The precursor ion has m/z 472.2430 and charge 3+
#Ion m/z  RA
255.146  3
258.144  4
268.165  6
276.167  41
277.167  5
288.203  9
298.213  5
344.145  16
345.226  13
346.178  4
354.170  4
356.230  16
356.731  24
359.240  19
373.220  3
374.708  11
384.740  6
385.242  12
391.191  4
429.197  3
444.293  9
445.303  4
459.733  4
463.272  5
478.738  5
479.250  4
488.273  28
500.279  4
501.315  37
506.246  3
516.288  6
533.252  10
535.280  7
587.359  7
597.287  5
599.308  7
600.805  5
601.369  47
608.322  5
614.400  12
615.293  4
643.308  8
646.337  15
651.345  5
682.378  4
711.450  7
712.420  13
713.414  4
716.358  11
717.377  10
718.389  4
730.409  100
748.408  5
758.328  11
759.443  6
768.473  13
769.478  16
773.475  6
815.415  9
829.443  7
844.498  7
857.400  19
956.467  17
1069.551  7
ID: LTMLVVDHTEEK (0.90)
Modified residues: none
Monoisotopic mass: 1413.7174 Da
Precursor mass error: -7.2 ppm
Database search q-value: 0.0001
Measured neutral mass: 1413.707 Da
Order taken from the database: L1-T2, T9-K12
Fragment annotation: 258.144 y2-H2O | 346.178 b3 | 478.738 y8^2 | 506.246 y4 | 535.280 y9^2 | 600.805 y10^2 | 643.308 y5 | 758.328 y6 | 857.400 y7 | 956.467 y8 | 1069.551 y9
Apparently also in the isolation window: SSGPLGVGLR/2 at m/z 471.77, with 288.203 y2 | 345.226 y3 | 444.293 y4 | 501.315 y5 | 614.400 y6 | 711.450 y7 | 768.473 y8

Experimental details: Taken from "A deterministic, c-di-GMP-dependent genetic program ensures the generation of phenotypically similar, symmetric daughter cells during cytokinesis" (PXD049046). Taxon: Myxococcus xanthus. Sample details: material: cells; treatment: biotin 100 µM and cephalexin 35 µg/ml; time: 4 h; medium: 1% CTT liquid medium; extract: streptavidin enrichment of biotinylated proteins, on-bead tryptic digest. Proteolysis: trypsin. Tandem mass spectra were obtained on Orbitrap Exploris 480 by means of HCD fragmentation.